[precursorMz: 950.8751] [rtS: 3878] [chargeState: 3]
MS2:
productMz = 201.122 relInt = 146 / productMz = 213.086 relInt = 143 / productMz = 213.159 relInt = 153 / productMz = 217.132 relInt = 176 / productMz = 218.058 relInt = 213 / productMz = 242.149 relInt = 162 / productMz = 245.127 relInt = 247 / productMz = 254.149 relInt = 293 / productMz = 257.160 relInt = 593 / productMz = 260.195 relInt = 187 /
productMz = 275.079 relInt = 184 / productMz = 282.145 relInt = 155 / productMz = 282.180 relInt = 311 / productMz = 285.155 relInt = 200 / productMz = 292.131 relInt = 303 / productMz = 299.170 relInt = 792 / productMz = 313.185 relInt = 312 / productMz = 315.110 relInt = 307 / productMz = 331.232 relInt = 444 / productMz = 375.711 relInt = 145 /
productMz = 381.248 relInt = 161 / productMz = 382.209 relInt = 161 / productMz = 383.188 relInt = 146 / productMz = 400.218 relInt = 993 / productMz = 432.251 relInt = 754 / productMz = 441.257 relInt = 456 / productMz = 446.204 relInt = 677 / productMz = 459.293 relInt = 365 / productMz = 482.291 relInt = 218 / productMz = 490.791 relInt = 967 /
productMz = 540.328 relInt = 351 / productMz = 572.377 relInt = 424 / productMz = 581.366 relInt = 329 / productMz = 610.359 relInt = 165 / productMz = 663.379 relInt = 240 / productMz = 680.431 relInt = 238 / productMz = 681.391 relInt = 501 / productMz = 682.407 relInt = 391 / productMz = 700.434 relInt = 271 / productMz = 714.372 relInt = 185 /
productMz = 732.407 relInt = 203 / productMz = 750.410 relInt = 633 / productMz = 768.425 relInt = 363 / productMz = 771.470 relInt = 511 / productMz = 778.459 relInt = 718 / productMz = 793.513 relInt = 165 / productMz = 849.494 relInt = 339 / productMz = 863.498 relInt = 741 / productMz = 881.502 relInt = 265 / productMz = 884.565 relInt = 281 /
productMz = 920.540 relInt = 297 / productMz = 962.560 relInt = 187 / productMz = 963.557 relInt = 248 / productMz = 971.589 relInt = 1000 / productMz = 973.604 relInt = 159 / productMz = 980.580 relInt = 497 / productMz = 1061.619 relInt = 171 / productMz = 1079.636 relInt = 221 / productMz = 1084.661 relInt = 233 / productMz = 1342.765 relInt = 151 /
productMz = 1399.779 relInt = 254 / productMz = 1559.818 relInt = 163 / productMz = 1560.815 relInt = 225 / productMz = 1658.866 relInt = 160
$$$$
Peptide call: [Carbamidomethyl]-LQTPLASLVVIVC[Carbamidomethyl]GGSNISLAQLQALK
Estimated probability: 0.35
Also possible: nothing close
Peaks accounted for: 201.122 -> internal SL, 213.159 -> internal LV, 218.058 -> internal C[Carbamidomethyl]G, 242.149 -> internal QL, 260.195 -> y2, 275.079 -> internal C[Carbamidomethyl]GG, 282.145 -> b2-17, 282.180 -> internal PLA, 299.170 -> b2, 313.185 -> internal LAQ, 331.232 -> y3, 382.209 -> b3-18, 383.188 -> b3-17, 400.218 -> b3, 459.293 -> y4, 572.377 -> y5, 581.366 -> internal PLASLV, 610.359 -> b5, 663.379 -> b6-18, 681.391 -> b6, 700.434 -> y6, 750.410 -> b7-18, 768.425 -> b7, 771.470 -> y7, 863.498 -> b8-18, 881.502 -> b8, 884.565 -> y8, 962.560 -> b9-18, 963.557 -> b9-17, 971.589 -> y9, 980.580 -> b9, 1061.619 -> b10-18, 1079.636 -> b10, 1084.661 -> y10, 1342.765 -> y13, 1399.779 -> y14, 1559.818 -> y15, 1560.815 -> y15+i, 1658.866 -> y16

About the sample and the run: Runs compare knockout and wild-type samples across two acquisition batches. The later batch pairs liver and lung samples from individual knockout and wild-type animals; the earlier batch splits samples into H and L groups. Sample conditions: genotype: wild type. The digesting enzyme was trypsin. Peptide fragmentation: HCD.